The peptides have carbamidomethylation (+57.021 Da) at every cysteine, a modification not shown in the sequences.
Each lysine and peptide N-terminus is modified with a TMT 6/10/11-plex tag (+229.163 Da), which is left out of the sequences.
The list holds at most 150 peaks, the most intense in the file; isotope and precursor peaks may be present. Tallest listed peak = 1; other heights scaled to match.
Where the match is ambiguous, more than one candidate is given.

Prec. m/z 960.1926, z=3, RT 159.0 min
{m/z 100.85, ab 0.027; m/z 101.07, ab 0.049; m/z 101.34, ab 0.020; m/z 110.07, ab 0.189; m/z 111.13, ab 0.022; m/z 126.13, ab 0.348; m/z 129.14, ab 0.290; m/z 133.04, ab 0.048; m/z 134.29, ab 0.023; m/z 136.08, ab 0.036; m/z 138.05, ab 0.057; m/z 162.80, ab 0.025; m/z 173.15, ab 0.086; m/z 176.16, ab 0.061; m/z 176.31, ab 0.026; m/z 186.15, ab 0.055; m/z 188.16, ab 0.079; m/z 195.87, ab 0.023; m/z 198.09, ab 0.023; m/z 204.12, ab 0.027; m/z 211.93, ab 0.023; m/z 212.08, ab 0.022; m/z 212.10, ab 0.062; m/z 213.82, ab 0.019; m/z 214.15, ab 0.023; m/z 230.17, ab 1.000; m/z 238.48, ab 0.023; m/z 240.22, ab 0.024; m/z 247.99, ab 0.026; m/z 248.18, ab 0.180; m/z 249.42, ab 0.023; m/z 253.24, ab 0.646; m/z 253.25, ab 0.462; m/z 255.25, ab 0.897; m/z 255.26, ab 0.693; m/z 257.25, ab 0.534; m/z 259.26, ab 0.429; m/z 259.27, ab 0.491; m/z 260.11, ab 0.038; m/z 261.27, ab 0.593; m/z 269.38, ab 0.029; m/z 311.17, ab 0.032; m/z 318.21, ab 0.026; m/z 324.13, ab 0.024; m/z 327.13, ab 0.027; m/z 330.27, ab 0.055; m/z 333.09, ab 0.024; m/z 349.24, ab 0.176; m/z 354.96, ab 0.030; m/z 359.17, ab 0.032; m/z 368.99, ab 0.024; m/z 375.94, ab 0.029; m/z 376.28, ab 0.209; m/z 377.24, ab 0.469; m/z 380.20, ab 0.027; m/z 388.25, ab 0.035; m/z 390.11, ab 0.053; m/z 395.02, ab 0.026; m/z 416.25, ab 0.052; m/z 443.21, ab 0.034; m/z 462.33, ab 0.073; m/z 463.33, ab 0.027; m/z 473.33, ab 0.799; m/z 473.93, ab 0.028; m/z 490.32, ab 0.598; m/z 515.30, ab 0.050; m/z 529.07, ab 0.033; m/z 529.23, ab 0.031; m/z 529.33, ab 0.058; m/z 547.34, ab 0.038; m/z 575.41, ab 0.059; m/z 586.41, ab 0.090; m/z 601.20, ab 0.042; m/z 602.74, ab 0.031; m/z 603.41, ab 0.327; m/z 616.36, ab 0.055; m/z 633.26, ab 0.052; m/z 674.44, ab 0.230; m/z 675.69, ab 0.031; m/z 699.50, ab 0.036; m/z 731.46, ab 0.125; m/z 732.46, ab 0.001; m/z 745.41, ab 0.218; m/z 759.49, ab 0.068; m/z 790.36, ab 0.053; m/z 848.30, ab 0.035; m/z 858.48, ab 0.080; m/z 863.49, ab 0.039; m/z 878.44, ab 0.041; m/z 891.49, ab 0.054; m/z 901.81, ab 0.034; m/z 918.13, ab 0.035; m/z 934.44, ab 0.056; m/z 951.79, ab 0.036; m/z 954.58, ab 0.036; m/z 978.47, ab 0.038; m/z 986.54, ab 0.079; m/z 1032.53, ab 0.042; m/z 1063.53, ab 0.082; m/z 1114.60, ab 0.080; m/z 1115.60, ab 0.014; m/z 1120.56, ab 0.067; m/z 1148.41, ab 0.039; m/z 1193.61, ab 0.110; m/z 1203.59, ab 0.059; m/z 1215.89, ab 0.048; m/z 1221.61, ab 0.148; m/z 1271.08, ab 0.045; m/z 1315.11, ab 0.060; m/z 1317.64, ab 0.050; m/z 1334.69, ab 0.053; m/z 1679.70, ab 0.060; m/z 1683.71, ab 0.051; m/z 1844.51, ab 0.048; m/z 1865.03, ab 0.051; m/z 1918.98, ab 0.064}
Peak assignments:
376.28,y1
490.32,y2
547.34,y3
759.49,y5
416.25,b1
529.33,b2
616.36,b3
745.41,b4
858.48,b5
986.54,b6
1114.60,b7
388.25,a1
101.07,immonium Q
110.07,immonium H
133.04,immonium C(cam)
230.17,whole tag
126.13,tag reporter
129.14,tag reporter
1115.60,b7 M+1
Candidates:
* WLSELQQHADPNVCVIIVGNK	90%
Mods: only the fixed ones; Elemental formula: C123[13C]8H210N32[15N]2O36S; Theoretical neutral mass: 2877.5577 Da; Error: -0.6 ppm; Explained intensity: 25%; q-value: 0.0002; Source protein: Ras-related protein Rab-25 (MGAL_10B033617, A0A8B6D857); Position in protein: 104-124; Organism: Mytilus galloprovincialis; Observed mass: 2877.556 Da; Order taken from the database: H8-I16, I17-V18
Another precursor seems to contribute: FLLAGCGDGTIIPK (2+), giving y2 473.33, y3 586.41, b3 603.41, b4 674.44, y4 699.50, b5 731.46, b6 891.49, b8 1063.53, b9 1120.56, b10 1221.61, b11 1334.69

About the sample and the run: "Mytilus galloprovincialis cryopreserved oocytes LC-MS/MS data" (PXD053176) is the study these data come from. Taxon: Mytilus galloprovincialis. Experimental condition: material: oocytes; multiplexed conditions: seawater control, DMSO 1.5 M, ethylene glycol 1.5 M, each cryoprotectant with flash freezing or monitored slow freezing; fraction: 7. Cleavage enzyme: trypsin. For these measurements the instrument was LTQ Orbitrap Elite.